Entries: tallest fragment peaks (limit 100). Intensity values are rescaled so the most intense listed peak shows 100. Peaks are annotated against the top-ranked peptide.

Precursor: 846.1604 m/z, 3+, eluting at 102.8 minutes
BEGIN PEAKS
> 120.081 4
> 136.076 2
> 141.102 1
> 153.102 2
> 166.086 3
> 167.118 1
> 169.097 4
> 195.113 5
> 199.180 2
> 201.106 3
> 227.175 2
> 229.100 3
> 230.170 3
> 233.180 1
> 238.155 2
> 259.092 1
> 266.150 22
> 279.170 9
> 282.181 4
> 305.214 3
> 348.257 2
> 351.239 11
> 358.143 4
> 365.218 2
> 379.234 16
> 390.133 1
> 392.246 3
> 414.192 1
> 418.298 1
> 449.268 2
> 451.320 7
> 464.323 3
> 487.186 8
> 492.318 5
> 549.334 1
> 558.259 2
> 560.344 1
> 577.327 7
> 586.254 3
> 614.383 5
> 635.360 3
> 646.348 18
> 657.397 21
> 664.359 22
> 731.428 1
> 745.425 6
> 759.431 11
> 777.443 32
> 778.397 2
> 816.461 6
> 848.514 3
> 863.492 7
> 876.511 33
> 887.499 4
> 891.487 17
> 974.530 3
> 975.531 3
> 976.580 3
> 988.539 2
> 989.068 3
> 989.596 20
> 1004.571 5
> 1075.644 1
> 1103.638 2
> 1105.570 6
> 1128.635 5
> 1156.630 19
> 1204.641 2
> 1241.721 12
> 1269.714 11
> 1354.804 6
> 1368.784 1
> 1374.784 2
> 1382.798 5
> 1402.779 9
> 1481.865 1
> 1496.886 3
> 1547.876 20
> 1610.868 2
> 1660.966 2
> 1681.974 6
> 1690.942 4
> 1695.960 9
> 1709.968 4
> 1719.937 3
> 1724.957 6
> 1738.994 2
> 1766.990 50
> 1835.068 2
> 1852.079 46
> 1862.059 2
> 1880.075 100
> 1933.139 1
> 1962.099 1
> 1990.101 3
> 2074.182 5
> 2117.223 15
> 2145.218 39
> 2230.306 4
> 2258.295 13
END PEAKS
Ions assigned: 166.086 y1, 279.170 y2, 560.344 y5, 657.397 y6, 1547.876 y14, 1660.966 y15, 392.246 b1, 449.268 b2, 577.327 b3, 664.359 b4, 777.443 b5, 876.511 b6, 989.596 b7, 1402.779 b10, 1709.968 b13, 1766.990 b14, 1880.075 b15, 989.068 b16^2, 2074.182 b17, 2145.218 b18, 2258.295 b19, 646.348 b4-H2O, 759.431 b5-H2O, 1862.059 b15-H2O, 549.334 a3, 848.514 a6, 1374.784 a10, 1681.974 a13, 1738.994 a14, 1852.079 a15, 2117.223 a18, 2230.306 a19, 141.102 int(PA-CO), 167.118 int(PP-CO), 169.097 int(PA), 195.113 int(PP), 199.180 int(II-CO), 227.175 int(II), 266.150 int(PPA), 282.181 int(PAI), 365.218 int(PPIG), 379.234 int(LPPA), 414.192 int(PC(+57.02)R), 492.318 int(PPAII), 120.081 imm(F), 305.214 cleaved tag
Best match: (+304.21)-SGQSLVLPC(+57.02)RPPIGLPPAIIF
Confidence: near certain
Runners-up: none
Modified residues: a TMTpro tag on the N-terminus and carbamidomethylation on C9 | Monoisotopic mass: 2535.4572 Da | Cleavages seen: 16 of 20 | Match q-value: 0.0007 | Cleavage: one end was not made by the enzyme

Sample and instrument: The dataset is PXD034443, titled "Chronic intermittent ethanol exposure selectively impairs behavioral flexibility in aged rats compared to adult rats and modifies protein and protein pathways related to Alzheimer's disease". Sample species: Rattus norvegicus. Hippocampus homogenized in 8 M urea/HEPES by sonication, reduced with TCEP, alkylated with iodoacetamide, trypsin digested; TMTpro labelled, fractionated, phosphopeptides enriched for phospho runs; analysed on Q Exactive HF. The digesting enzyme was trypsin. For these measurements the instrument was Q Exactive HF.